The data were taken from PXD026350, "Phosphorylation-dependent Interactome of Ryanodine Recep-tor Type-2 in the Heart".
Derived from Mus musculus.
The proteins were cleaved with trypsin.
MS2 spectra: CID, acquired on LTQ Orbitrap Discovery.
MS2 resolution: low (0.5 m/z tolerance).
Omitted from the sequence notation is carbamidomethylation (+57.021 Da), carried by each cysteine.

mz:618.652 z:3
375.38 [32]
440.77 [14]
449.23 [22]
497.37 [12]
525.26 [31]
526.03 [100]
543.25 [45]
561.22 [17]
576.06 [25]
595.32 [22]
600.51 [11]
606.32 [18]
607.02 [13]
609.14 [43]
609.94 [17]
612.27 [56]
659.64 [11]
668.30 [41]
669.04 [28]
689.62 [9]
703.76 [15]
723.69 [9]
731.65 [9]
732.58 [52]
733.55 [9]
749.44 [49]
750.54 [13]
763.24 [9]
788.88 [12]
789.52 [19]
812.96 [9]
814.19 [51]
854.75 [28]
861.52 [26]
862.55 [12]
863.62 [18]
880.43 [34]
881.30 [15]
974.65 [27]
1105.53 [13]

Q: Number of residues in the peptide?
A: Residues: 17.

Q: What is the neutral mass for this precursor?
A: With 1.00728 as the proton mass, (m/z − 1.00728) × 3 = 1852.934 Da.

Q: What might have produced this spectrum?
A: {"AGVYKLTGAIMHYGNMK": "99%"}

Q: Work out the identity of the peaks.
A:
y5+	612.27
y13++	732.58
y14++	814.19
y6+	749.44
y14+++	543.25
y12++	668.30
y7+	880.43
y6++	375.38
b16++ or y15-H2O++	854.75
b10+	974.65
b9+	861.52
y15+++	576.06
y4+	449.23
y5-NH3+ or y16+++	595.32
y15++	863.62
y10++	561.22
b13++	703.76
y7+ isotope	881.30
y7++	440.77
y6+ isotope	750.54
b11+	1105.53
y8++	497.37
b15++	788.88
b9+ isotope	862.55

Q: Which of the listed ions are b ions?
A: b9, b10, b11, b13 and b15.

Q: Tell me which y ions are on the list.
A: y4, y5, y6, y7, y8, y10, y12, y13, y14 and y15.